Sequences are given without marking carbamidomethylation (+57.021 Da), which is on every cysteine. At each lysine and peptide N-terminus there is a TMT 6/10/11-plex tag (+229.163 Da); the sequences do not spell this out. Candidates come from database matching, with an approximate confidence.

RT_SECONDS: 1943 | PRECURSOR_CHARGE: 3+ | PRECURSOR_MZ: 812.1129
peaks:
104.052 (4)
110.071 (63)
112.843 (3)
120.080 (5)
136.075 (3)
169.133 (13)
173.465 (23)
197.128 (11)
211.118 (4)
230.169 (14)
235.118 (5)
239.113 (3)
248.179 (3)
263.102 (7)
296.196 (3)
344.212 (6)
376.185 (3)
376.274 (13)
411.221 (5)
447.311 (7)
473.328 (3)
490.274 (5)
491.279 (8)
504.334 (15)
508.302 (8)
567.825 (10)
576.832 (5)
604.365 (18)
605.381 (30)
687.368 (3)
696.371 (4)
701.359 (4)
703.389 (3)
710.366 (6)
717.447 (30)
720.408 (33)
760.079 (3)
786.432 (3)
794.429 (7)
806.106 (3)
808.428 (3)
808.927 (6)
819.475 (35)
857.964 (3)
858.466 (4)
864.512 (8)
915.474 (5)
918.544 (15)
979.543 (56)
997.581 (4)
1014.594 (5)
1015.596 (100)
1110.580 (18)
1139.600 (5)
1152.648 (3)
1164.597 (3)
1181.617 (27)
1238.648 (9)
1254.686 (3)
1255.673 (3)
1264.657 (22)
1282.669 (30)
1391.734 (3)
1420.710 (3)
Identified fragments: 376.27 -> y1; 447.31 -> y2; 504.33 -> y3; 605.38 -> y4; 720.41 -> y5; 819.48 -> y6; 918.54 -> y7; 1015.60 -> y8; 508.30 -> y8++; 1152.65 -> y9; 576.83 -> y9++; 344.21 -> b1; 491.28 -> b2; 604.37 -> b3; 717.45 -> b4; 864.51 -> b5; 979.54 -> b6; 1110.58 -> b7; 1181.62 -> b8; 1282.67 -> b9; 710.37 -> b10++; 808.43 -> b12++; 857.96 -> b13++; 915.47 -> b14++; 997.58 -> y8-H2O; 567.83 -> y9-H2O++; 1164.60 -> b8-NH3; 1264.66 -> b9-H2O; 701.36 -> b10-H2O++; 806.11 -> prec-H2O+++; 169.13 -> internal PV-CO; 197.13 -> internal PV; 211.12 -> internal TH-CO; 235.12 -> internal HP; 239.11 -> internal TH; 263.10 -> internal FD; 296.20 -> internal PVV; 376.19 -> internal LFD; 411.22 -> internal PVVD; 104.05 -> Imm-M; 110.07 -> Imm-H; 120.08 -> Imm-F; 230.17 -> tag ion; 808.93 -> b12++ iso1; 858.47 -> b13++ iso1
Best match: NFLLFDMATHPVVDTGAK
Confidence: 0.99
Calculated monoisotopic mass: 2433.3132 Da; Error: +1.5 ppm; Bond coverage: 17 of 17; Species: Chaetomium thermophilum; Neutral mass: 2433.317 Da; Order not fixed by the main ion series: none

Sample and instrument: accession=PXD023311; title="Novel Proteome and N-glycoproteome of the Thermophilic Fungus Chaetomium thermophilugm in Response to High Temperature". Sample origin: Thermochaetoides thermophila. Experimental condition: strain: CGMCC 3.17990; material: mycelium; medium: CCM medium; time: 3 days growth; temperature: 30, 50 and 55 °C mixed in one TMT set; fraction: 15. Protease: trypsin. The fragmentation method was HCD, and the measurements were made on Q Exactive Plus.